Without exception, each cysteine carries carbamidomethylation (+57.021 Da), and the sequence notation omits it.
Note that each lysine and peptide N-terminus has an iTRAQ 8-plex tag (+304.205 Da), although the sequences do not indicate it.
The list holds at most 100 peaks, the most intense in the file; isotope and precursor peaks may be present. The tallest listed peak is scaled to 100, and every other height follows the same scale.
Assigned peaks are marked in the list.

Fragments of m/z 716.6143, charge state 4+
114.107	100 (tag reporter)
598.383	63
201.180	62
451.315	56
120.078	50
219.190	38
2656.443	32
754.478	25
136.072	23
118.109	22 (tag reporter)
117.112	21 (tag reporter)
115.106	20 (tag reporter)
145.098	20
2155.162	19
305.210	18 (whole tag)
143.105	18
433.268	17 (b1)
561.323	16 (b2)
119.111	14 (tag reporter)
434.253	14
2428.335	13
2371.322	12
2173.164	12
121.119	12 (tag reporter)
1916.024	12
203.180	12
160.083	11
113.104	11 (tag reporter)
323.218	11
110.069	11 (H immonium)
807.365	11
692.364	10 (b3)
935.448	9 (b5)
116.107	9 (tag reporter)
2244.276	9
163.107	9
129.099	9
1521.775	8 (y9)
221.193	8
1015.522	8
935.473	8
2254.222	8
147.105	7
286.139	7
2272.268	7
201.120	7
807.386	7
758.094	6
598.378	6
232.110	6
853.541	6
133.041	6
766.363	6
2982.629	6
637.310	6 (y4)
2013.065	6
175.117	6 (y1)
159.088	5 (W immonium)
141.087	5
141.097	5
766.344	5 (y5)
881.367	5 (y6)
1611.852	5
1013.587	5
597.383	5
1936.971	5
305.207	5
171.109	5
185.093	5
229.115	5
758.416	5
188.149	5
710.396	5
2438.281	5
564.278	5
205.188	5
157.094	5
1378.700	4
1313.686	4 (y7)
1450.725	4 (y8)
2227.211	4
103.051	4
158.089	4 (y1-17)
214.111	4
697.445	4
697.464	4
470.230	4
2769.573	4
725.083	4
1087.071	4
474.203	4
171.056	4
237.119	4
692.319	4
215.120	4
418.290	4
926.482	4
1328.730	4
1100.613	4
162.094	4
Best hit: QQMQDFFLAHKDEEWFR, highly likely
Modified residues: only the fixed ones; Monoisotopic mass: 2862.4373 Da; Bond coverage: 11 of 16; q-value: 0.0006; From protein: Serrate RNA effector molecule homolog (Srrt, Q99MR6); Position in protein: 182-198

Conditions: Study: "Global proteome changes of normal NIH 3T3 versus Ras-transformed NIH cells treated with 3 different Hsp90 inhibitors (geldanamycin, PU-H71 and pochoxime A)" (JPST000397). The sample analysed here came from Mus musculus. Sample conditions: material: cultured fibroblast cells; time: 24 h treatment; medium: DMEM with 10% fetal bovine serum; mixed in run: normal NIH-3T3 and Ras-transformed NIH-3T3 cells treated with vehicle (DMSO), geldanamycin, PU-H71 or pochoxime A. Enzyme used for proteolysis: trypsin. Which instrument? TripleTOF 5600.